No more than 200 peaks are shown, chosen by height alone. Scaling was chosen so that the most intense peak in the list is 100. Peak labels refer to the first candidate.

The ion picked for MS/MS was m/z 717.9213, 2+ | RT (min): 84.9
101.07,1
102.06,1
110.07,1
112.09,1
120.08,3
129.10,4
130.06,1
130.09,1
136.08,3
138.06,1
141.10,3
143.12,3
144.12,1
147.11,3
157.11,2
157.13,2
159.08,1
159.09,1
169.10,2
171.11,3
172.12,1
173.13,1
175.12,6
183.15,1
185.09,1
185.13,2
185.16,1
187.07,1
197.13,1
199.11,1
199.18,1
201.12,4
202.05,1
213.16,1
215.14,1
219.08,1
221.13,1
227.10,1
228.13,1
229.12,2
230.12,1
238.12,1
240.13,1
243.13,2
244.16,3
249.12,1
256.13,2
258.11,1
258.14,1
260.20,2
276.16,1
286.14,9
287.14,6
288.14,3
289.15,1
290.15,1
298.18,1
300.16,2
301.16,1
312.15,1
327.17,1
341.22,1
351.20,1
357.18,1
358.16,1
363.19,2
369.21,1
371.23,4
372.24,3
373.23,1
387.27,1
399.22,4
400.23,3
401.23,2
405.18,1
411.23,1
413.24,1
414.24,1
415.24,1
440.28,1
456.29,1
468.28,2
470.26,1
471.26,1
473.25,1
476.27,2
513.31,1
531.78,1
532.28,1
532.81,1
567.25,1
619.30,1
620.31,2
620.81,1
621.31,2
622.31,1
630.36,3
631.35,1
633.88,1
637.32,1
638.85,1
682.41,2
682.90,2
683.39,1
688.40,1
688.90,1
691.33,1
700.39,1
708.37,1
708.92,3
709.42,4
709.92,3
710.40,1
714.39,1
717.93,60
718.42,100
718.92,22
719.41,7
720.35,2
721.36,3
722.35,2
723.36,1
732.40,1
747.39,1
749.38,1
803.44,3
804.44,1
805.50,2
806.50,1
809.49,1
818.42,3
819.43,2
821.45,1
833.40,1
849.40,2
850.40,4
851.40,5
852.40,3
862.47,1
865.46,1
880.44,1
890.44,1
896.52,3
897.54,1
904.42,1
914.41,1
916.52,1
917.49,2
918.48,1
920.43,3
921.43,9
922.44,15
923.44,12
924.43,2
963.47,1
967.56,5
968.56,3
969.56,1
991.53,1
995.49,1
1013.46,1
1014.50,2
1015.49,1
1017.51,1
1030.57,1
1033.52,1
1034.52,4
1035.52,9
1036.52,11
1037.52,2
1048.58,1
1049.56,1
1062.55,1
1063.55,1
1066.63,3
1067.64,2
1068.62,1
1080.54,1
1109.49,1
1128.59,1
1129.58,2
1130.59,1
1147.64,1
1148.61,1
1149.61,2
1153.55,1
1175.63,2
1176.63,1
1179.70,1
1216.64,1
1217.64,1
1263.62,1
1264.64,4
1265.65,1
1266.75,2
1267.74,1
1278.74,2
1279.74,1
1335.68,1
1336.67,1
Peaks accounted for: 967.56 = y9, 129.10 = y1-H2O, 709.42 = parent-H2O++ M+1, 1066.63 = y10, 141.10 = a2, 147.11 = y1, 709.92 = parent-H2O++ M+2, 896.52 = y8, 708.92 = parent-H2O++, 968.56 = y9 M+1, 169.10 = b2, 1175.63 = b12, 256.13 = b3, 1067.64 = y10 M+1, 468.28 = b5, 260.20 = y2, 682.41 = y13++, 1266.75 = y12, 440.28 = a5, 1062.55 = b11, 238.12 = b3-H2O, 369.21 = b4, 110.07 = imm. H, 341.22 = a4, 1267.74 = y12 M+1, 130.09 = y1-NH3, 862.47 = b9, 969.56 = y9 M+2, 1176.63 = b12 M+1, 351.20 = b4-H2O, 531.78 = b11++, 809.49 = y7, 1063.55 = b11 M+1, 991.53 = b10, 102.06 = imm. E, 228.13 = a3, 532.28 = b11++ M+1, 1179.70 = y11, 633.88 = y12++
First choice: APSLVASHVEALLK - 0.99
Calculated mass: 1433.8242 Da
Precursor error: +2.7 ppm
Share of listed intensity explained: 13%
Cleavages seen: 12 of 13
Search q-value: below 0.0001
Neutral mass: 1433.828 Da
Order taken from the database: H8-V9
Probable second peptide in the scan: VADIIAETSEIDR/2 at m/z 716.37, with 171.11 = b2, 175.12 = y1, 286.14 = b3, 290.15 = y2, 399.22 = b4, 619.30 = y5, 720.35 = y6, 849.40 = y7, 920.43 = y8, 1033.52 = y9

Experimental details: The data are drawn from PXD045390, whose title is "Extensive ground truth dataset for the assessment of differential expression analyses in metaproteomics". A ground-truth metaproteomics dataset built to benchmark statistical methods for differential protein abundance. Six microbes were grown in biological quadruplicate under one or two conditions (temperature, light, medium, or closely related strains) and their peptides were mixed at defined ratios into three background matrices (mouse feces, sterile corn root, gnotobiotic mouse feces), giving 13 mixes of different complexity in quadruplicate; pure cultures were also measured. Proteolysis was carried out with trypsin. Instrument and fragmentation method: Orbitrap Exploris 480, HCD.